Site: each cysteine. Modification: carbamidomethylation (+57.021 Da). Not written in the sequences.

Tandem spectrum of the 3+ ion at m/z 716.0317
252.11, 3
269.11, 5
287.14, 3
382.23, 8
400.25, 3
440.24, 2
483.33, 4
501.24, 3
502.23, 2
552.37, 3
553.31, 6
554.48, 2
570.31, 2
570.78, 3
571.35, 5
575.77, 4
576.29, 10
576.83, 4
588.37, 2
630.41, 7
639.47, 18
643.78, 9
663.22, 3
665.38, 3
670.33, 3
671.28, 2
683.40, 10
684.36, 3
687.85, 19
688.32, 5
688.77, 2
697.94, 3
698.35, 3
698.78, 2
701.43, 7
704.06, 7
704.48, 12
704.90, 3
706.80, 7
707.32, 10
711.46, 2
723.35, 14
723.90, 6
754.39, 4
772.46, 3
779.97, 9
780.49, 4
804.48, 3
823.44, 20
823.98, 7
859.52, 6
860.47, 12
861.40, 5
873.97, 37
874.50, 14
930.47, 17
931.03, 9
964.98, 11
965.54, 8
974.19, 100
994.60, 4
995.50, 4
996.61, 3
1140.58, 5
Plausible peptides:
- AQSLTSIAPHPYALAESAYR	0.99
PTMs: none
Molecular formula: C96H148N26O30
Theoretical neutral mass: 2145.0855 Da
Mass error: -5.7 ppm
Bond coverage: 10 of 19
Neutral mass: 2145.073 Da
Residues whose order the peaks leave open: A1-Q2, Y12-R20
What each peak is: 269.11 (b3-H2O), 287.14 (b3), 382.23 (b4-H2O), 400.25 (b4), 483.33 (b5-H2O), 501.24 (b5), 552.37 (b11²⁺), 570.31 (b6-H2O), 570.78 (y10²⁺), 588.37 (b6), 639.47 (y11²⁺), 643.78 (y18-H2O³⁺), 683.40 (b7-H2O), 687.85 (y12²⁺), 701.43 (b7), 723.35 (y13²⁺), 754.39 (b8-H2O), 772.46 (b8), 779.97 (y14²⁺), 823.44 (y15²⁺), 860.47 (b17-H2O²⁺), 873.97 (y16²⁺), 930.47 (y17²⁺), 964.98 (y18-H2O²⁺), 974.19 (y18²⁺), 1140.58 (y10)

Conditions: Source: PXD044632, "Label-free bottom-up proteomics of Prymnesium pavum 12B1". The origin of the sample is Prymnesium parvum. Sample details: strain: 12B1; material: lyophilized cell pellet; extract: tryptic peptides (urea/SDS lysate). enzyme=trypsin. Instrument: Orbitrap Fusion; fragmentation: CID. The fragment scans are low resolution (about ±0.5 m/z).